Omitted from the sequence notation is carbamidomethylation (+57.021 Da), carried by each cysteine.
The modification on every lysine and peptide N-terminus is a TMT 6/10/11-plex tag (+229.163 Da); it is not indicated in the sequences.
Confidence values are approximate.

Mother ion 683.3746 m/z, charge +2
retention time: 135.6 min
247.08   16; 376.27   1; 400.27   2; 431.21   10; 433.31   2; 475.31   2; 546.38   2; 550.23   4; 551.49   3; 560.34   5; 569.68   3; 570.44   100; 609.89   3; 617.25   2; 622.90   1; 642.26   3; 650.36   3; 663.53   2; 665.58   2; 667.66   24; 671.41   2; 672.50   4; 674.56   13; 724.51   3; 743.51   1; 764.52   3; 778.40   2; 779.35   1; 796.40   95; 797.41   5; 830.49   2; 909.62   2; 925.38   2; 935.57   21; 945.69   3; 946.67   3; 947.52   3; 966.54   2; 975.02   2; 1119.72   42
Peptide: GIGLPGPNPSPM (0.99)
Modified residues: only the fixed ones
Molecular formula: C58[13C]4H101N14[15N]O17S
Theoretical neutral mass: 1364.7325 Da
Precursor mass error: +1.6 ppm
Explained intensity: 85%
Backbone bonds with an ion: 6 of 11
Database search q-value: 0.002
Protein match: Decreased expression in renal and prostate cancer protein (DERPC, P0CG12)
Location: 323-334
Precursor neutral mass: 1364.735 Da
Peak labels:
mz,ion
247.08,y(2)
400.27,b(2)
431.21,y(4)
570.44,b(4)
642.26,y(6)
667.66,b(5)
674.56,parent-H2O++
724.51,b(6)
778.40,y(8)-H2O
796.40,y(8)
797.41,y(8) M+1
935.57,b(8)
966.54,y(10)
1119.72,b(10)

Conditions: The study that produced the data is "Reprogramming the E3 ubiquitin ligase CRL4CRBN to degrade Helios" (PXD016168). Sample: Homo sapiens. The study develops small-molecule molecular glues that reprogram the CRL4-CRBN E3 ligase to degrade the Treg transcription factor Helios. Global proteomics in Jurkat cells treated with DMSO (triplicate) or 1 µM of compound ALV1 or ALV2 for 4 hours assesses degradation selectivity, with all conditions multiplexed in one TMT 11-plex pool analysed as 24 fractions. The sample: run type: fraction series; strain: Jurkat; material: cells; health: T-cell acute lymphoblastic leukemia cell line; time: 4 hours; tmt channels: vehicle (DMSO) x3, ALV1 1 µM, ALV2 1 µM; fraction: 9. Proteolysis was carried out with trypsin. Instrument and fragmentation method: Orbitrap Fusion Lumos, CID. Fragment tolerance: 0.5 m/z.